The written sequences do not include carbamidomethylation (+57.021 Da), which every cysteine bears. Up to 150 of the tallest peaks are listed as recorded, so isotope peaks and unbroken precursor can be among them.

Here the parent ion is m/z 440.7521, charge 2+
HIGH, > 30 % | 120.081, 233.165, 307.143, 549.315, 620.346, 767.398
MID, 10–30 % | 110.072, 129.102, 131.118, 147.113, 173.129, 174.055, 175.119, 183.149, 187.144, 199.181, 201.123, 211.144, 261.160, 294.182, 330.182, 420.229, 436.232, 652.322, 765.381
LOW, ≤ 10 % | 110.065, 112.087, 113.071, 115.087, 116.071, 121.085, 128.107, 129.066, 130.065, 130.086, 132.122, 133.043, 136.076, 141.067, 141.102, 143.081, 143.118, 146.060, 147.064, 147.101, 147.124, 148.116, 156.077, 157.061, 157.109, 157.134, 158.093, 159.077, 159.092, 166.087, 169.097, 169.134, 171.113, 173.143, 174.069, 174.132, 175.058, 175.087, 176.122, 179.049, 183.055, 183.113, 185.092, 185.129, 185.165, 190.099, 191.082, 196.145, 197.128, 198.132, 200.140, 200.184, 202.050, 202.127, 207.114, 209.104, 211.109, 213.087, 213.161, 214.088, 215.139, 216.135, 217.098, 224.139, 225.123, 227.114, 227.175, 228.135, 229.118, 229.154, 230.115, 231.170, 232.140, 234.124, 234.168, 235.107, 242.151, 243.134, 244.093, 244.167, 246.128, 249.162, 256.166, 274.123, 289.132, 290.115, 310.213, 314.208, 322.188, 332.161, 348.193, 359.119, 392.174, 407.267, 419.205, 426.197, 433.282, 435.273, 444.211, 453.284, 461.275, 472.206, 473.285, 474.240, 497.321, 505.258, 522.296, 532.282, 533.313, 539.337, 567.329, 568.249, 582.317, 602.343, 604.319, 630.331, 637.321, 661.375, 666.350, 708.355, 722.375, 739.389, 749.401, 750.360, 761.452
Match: IFSLLCK (firm)
Modified residues: only the fixed ones
Theoretical neutral mass: 879.4888 Da
Share of listed intensity explained: 41%
Backbone bonds with an ion: 5 of 6
Precursor neutral mass: 879.490 Da
Peak identities: y1 at 147.113, y2 at 307.143, y3 at 420.229, y4 at 533.313, y5 at 620.346, b2 at 261.160, b3 at 348.193, b4 at 461.275, y1-H2O at 129.102, y1-NH3 at 130.086, y2-H2O at 289.132, y2-NH3 at 290.115, y6-H2O at 749.401, b3-H2O at 330.182, a2 at 233.165, a4 at 433.282, int. SLL at 314.208, int. SLLC at 474.240, imm. F at 120.081, imm. C(cam) at 133.043, imm. F 13C at 121.085, y1 13C at 148.116, a2 13C at 234.168

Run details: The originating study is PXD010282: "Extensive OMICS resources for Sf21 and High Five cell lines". The study's record names Spodoptera frugiperda and Trichoplusia ni. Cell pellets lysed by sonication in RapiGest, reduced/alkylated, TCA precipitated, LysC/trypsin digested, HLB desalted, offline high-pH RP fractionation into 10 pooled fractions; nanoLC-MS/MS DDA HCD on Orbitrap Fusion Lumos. Recorded for this sample: strain: Sf21; material: cells; extract: tryptic peptides, high pH reversed-phase prefractionated; method: MaxQuant Andromeda peak list, HCD FTMS. The proteins were cleaved with trypsin. Fragment peaks have been charge-reduced to 1+ wherever their charge could be determined.